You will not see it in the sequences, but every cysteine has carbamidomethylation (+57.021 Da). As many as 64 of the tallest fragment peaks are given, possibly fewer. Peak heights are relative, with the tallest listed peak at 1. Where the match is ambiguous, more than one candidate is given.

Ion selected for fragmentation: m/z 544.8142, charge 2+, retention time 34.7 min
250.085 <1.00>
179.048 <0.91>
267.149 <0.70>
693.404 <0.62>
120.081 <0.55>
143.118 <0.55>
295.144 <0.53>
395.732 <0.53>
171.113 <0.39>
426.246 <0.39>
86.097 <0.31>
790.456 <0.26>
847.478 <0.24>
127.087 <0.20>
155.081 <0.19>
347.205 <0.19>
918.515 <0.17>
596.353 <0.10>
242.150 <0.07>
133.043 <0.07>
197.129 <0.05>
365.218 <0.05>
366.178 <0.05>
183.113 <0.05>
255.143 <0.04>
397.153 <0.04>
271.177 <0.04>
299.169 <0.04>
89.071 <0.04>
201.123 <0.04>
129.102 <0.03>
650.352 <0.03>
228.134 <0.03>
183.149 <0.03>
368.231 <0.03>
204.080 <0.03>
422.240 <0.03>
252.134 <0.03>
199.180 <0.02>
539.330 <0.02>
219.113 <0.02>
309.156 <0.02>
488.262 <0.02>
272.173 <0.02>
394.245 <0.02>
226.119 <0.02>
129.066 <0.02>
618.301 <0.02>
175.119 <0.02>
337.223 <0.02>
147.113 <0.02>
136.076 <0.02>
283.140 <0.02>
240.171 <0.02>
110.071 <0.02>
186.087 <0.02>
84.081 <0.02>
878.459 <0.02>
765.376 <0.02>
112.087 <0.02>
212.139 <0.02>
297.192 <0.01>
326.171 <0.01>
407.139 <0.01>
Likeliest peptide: GLAGPPGIPGPR
Confidence: 99%
PTMs: none; Theoretical neutral mass: 1087.6138 Da; Error: +0.0 ppm; Intensity explained: 50%; Cleavages seen: 9 of 11; Protein: Collagen type III alpha 1 chain (COL3A1, A0A8C0MYN9); Position in protein: 957-968; Taxon: Canis lupus; Neutral mass: 1087.614 Da; Order taken from the database: G1-L2, P9-G10
Assigned peaks: {"86.097": "imm. L/I", "112.087": "imm. R-NH3", "127.087": "internal GP-CO", "129.066": "internal AG", "143.118": "a(2)", "155.081": "internal GP", "171.113": "b(2)", "175.119": "y(1)", "226.119": "internal AGP", "242.150": "b(3)", "252.134": "internal GPP", "255.143": "y(2)-NH3", "271.177": "a(4)", "272.173": "y(2)", "299.169": "b(4)", "309.156": "internal GPPG", "347.205": "y(7)++", "365.218": "internal PPGI", "395.732": "y(8)++", "422.240": "internal PGIPG", "426.246": "y(4)", "539.330": "y(5)", "596.353": "y(6)", "693.404": "y(7)", "790.456": "y(8)", "847.478": "y(9)", "918.515": "y(10)"}

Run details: Biological source: Canis lupus familiaris. Conditions of this sample: strain: adipose-derived mesenchymal stem cells; material: secretome (conditioned culture medium); health: healthy donor; medium: serum-free DMEM low glucose, 48 h; extract: TCA/deoxycholate protein precipitation, trypsin digest. Protease for the digest: trypsin. Acquisition instrument: Q Exactive Plus.